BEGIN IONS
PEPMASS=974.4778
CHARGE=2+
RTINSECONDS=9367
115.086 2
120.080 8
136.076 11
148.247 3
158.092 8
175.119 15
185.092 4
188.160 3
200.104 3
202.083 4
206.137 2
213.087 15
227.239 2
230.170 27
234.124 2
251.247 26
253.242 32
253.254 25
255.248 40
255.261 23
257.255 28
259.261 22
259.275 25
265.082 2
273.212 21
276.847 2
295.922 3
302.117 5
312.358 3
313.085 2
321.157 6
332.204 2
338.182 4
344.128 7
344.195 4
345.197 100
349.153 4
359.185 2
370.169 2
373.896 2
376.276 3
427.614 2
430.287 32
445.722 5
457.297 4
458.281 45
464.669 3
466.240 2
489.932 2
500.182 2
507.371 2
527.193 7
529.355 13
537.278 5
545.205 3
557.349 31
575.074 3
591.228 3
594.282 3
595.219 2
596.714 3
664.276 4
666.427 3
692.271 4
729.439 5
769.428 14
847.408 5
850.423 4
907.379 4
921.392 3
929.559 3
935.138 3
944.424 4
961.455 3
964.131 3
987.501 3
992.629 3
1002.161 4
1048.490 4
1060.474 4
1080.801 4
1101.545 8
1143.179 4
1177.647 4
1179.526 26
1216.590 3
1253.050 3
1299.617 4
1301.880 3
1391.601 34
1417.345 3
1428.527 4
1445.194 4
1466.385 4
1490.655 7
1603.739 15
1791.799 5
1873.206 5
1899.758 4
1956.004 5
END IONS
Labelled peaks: 175.119 is y1; 338.182 is y2; 466.240 is y3; 537.278 is y4; 847.408 is y6; 961.455 is y7; 1048.490 is y8; 1179.526 is y9; 1391.601 is y11; 345.197 is b1; 458.281 is b2; 557.349 is b3; 769.428 is b5; 987.501 is b7; 1101.545 is b8; 158.092 is y1-NH3; 321.157 is y2-NH3; 944.424 is y7-NH3; 430.287 is a2; 529.355 is a3; 185.092 is internal PD-CO; 200.104 is internal AQ; 202.083 is internal SN; 213.087 is internal PD; 344.128 is internal PDM; 349.153 is internal SNF; 545.205 is internal PDMSN; 692.271 is internal PDMSNF; 120.080 is imm(F); 136.076 is imm(Y); 230.170 is intact tag
Rank 1: (tmt)-DLVPDMSNFYAQYR
Certainty: 0.99
Calculated monoisotopic mass: 1946.9399 Da; Precursor error: +0.6 ppm; Bonds covered: 11 of 13; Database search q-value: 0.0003; Protein: Succinate dehydrogenase [ubiquinone] iron-sulfur subunit, mitochondrial (MGAL_10B013957, A0A8B6BH70); Location: 136-149; Protein's organism: Mytilus galloprovincialis; Neutral mass: 1946.941 Da

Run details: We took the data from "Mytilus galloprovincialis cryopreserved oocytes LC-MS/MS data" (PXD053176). Organism(s): Mytilus galloprovincialis. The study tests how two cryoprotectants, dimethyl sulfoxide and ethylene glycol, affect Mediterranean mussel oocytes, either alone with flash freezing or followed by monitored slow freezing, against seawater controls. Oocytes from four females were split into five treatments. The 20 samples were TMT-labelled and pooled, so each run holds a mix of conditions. Conditions of this sample: material: oocytes; multiplexed conditions: seawater control, DMSO 1.5 M, ethylene glycol 1.5 M, each cryoprotectant with flash freezing or monitored slow freezing; fraction: 4. Enzyme: trypsin. The data come from LTQ Orbitrap Elite.